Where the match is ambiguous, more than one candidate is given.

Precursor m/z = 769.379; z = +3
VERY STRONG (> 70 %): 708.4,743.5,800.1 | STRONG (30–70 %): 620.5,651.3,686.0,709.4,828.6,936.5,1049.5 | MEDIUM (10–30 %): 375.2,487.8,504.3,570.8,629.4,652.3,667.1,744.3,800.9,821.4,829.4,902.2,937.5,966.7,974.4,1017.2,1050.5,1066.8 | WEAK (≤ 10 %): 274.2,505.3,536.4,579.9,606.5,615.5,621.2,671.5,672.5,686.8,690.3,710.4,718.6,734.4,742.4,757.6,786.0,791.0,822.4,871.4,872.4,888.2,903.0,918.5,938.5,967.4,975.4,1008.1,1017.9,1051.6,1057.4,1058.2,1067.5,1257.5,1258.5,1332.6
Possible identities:
  RHEFTAECPSVLDLGFETVR | confident
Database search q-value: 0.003
Protein: Beta-crystallin A4 (Cryba4, P56374)
Taxon: Rattus norvegicus
Measured neutral mass: 2305.115 Da
Residues whose order the peaks leave open: R1-A6, V19-R20
Peak identities:
ion	m/z
y6	708.4
b14 2+	800.1
b13 2+	743.5
b15 2+	828.6
b12 2+	686.0
y8	936.5
b11-H2O 2+	620.5
y5	651.3
y6 iso1	709.4
y9	1049.5
b11 2+	629.4
b16 2+	902.2
b17 2+	966.7
y7	821.4
y8 iso1	937.5
y4	504.3
b8	974.4
y9 iso1	1050.5
y12 2+	667.1
b10-H2O 2+	570.8
b18 2+	1017.2
b19 2+ or y19-H2O 2+	1066.8
y5 iso1	652.3
y3	375.2
b8 2+	487.8
b8 iso1	975.4
b7	871.4
y7 iso1	822.4
y13 2+	718.6
b10 2+	579.9
y6-H2O	690.3
b9 2+	536.4
b14-H2O 2+	791.0
b18-H2O 2+	1008.1
y4 iso1	505.3
b6	742.4
y12	1332.6
y2	274.2
b11	1257.5
b13-H2O 2+	734.4
b7 iso1	872.4
b11 iso1	1258.5
y8-H2O	918.5

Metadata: The sample comes from Rattus norvegicus. Recorded for this sample: strain: Brown Norway; material: retina. The protease here was trypsin. Mass spectrometer used: LTQ Orbitrap Velos. Fragment m/z values are accurate only to about 0.5.